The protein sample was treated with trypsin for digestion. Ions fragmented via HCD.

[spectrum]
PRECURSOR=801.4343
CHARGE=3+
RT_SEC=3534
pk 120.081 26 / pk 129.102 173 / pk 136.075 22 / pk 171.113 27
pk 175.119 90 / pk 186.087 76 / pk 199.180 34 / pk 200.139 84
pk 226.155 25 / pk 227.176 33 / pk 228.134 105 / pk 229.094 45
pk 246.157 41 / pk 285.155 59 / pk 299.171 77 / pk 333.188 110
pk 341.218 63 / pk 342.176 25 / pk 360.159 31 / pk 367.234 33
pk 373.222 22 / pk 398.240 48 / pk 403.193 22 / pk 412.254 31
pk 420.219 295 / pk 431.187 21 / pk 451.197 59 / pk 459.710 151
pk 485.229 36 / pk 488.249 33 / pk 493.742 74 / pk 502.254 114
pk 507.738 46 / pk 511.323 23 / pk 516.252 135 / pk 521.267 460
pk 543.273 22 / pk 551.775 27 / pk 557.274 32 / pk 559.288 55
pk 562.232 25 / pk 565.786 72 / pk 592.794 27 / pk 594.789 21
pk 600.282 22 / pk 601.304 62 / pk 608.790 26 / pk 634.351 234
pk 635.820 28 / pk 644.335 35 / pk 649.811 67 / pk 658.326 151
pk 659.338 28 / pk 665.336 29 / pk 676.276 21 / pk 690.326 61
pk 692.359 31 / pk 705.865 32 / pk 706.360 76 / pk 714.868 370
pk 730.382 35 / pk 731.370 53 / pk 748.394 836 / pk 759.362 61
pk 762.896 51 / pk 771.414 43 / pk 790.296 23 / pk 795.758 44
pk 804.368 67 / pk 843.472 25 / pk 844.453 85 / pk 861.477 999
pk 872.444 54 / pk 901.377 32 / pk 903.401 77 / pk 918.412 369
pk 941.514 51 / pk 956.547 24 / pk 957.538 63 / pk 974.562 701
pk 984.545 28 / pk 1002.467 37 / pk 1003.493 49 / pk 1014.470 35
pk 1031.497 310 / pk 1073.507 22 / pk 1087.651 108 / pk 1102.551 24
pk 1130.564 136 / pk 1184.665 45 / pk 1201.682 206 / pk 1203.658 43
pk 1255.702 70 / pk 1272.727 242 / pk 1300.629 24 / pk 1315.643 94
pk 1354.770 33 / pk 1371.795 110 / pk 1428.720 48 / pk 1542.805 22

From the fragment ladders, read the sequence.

Precursor: m/z 801.4343; charge: 3+; neutral mass: 2401.281 Da.

y-ion series, C-terminus onward, starting at 19.018 (water plus a proton):
y1 175.119: +156.101 = R
y2 246.157: +71.038 = A
y3 333.188: +87.031 = S
y4 420.219: +87.031 = S
y5 521.267: +101.048 = T
y6 634.351: +113.084 = L/I
y7 748.394: +114.043 = N
y8 861.477: +113.083 = L/I
y9 974.562: +113.085 = L/I
y10 1087.651: +113.089 = L/I
y11 1201.682: +114.031 = N
y12 1272.727: +71.045 = A
y13 1371.795: +99.068 = V
What remains between the final y ion and the whole peptide (MH+)? 1030.49 = an unresolved gap

The b series is read from the N-terminus and starts from a proton (1.007):
b2 226.155: +225.148 = maybe K + P; order not shown
b3 373.222: +147.067 = F
b4 488.249: +115.027 = D
b5 559.288: +71.039 = A
b6 690.326: +131.038 = M
b7 804.368: +114.042 = N
b8 918.412: +114.044 = N
b9 1031.497: +113.085 = L/I
b10 1130.564: +99.067 = V
b12 1315.643: +185.079 = maybe A + N, or G + Q; order not shown
b13 1428.720: +113.077 = L/I

Together the steps give <gap 225.148>FDAMNNLVANLLLNLTSSAR, with each open stretch written as its mass. Leu and Ile weigh the same, so both are written L.

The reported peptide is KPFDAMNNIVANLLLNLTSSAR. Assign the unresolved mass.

225.148 = KP (calculated 225.148)
Total: 2401.279 Da calculated, 2401.281 Da from the precursor.

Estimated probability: 99%
Interpreted peaks: 120.081 immonium F, 171.113 internal VA, 175.119 y1, 186.087 internal AN, 199.180 internal LL-CO, 200.139 internal NI-CO, 226.155 b2, 227.176 internal LL, 228.134 internal NI, 229.094 internal NN, 246.157 y2, 285.155 internal VAN, 299.171 internal ANL, 333.188 y3, 341.218 internal NLL, 342.176 internal NNI, 373.222 b3, 398.240 internal NIVA, 403.193 y4-NH3, 412.254 internal ANLL, 420.219 y4, 451.197 b8-NH3++, 459.710 b8++, 488.249 b4, 507.738 b9-NH3++, 516.252 b9++, 521.267 y5, 557.274 b10-NH3++, 559.288 b5, 562.232 internal PFDAM, 565.786 b10++, 592.794 b11-NH3++, 601.304 b11++, 634.351 y6, 649.811 b12-NH3++, 658.326 b12++, 676.276 internal PFDAMN, 690.326 b6, 705.865 b13-H2O++, 706.360 b13-NH3++, 714.868 b13++, 730.382 y7-H2O, 731.370 y7-NH3, 748.394 y7, 762.896 b14-NH3++, 771.414 b14++, 795.758 prec-NH3+++, 804.368 b7, 843.472 y8-H2O, 844.453 y8-NH3, 861.477 y8, 918.412 b8, 941.514 b17++, 956.547 y9-H2O, 957.538 y9-NH3, 974.562 y9, 1014.470 b9-NH3, 1031.497 b9, 1087.651 y10, 1130.564 b10, 1184.665 y11-NH3, 1201.682 y11, 1255.702 y12-NH3, 1272.727 y12, 1315.643 b12, 1354.770 y13-NH3, 1371.795 y13, 1428.720 b13